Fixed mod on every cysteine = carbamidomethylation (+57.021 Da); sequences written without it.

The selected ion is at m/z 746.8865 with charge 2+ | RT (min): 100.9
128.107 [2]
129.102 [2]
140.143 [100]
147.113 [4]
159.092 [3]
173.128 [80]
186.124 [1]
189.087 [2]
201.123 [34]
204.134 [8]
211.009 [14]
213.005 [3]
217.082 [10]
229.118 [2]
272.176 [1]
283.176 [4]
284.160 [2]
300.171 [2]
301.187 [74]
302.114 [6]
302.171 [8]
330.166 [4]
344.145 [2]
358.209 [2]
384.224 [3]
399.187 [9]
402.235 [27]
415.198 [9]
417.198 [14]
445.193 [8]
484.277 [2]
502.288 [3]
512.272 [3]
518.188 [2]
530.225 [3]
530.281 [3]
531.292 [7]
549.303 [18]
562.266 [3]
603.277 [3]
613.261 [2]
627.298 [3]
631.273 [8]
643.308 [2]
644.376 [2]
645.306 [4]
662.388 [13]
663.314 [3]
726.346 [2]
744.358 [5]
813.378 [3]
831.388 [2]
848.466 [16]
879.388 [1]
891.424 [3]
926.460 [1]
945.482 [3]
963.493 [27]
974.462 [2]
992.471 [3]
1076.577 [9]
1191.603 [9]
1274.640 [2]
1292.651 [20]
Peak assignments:
m/z 147.113: y1
m/z 204.134: y2
m/z 301.187: y3
m/z 402.235: y4
m/z 549.303: y5
m/z 662.388: y6
m/z 848.466: y7
m/z 963.493: y8
m/z 1076.577: y9
m/z 1191.603: y10
m/z 1292.651: y11
m/z 201.123: b2
m/z 302.171: b3
m/z 417.198: b4
m/z 530.281: b5
m/z 645.306: b6
m/z 831.388: b7
m/z 129.102: y1-H2O
m/z 186.124: y2-H2O
m/z 283.176: y3-H2O
m/z 384.224: y4-H2O
m/z 531.292: y5-H2O
m/z 644.376: y6-H2O
m/z 945.482: y8-H2O
m/z 1274.640: y11-H2O
m/z 284.160: b3-H2O
m/z 399.187: b4-H2O
m/z 512.272: b5-H2O
m/z 627.298: b6-H2O
m/z 813.378: b7-H2O
m/z 926.460: b8-H2O
m/z 173.128: a2
m/z 502.288: a5
m/z 189.087: internal-TD-CO
m/z 217.082: internal-TD
m/z 229.118: internal-DI
m/z 272.176: internal-WI-CO
m/z 300.171: internal-WI
m/z 302.114: internal-DW
m/z 330.166: internal-ITD
m/z 344.145: internal-DID
m/z 415.198: internal-IDW
m/z 445.193: internal-TDID
m/z 530.225: internal-DIDW
m/z 562.266: internal-DWIF
m/z 159.092: imm(W)
Proposed peptide: SITDIDWIFTPGK
Confidence in the match: 0.99
Close rivals: none close
Mods: none
Molecular formula: C70H105N15O21
Theoretical neutral mass: 1491.7609 Da
Error: -1.7 ppm
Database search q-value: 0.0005

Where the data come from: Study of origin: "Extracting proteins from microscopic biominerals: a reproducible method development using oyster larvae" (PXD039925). Sample from Magallana hongkongensis. Method development for extracting proteins from microscopic biominerals, using the larval shells of the Hong Kong oyster. Shell proteins were extracted and analysed by bottom-up proteomics to establish a reproducible workflow. The sample: material: larval shell; time: larva. Digest: trypsin. Spectra were recorded on Orbitrap Fusion Lumos using HCD fragmentation.